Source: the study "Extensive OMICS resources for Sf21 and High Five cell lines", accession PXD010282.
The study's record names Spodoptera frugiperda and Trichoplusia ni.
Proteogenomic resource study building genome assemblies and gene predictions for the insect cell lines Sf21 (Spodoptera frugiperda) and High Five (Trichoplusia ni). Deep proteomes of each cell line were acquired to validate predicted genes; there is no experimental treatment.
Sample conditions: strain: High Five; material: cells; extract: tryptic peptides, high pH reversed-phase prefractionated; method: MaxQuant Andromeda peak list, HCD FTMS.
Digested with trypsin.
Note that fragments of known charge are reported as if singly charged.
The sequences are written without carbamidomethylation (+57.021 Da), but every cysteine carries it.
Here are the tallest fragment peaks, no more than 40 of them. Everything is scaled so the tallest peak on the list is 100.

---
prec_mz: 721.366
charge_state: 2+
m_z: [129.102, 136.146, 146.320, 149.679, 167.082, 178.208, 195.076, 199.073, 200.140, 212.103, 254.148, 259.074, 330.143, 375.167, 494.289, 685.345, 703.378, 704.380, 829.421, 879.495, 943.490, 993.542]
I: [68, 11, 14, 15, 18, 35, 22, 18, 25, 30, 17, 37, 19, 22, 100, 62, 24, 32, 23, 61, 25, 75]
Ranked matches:
1. KAQQFCANIFSK - low
Observed mass: 1440.717 Da
Ions assigned:
  129.10 y1-18
  200.14 b2
  494.29 y4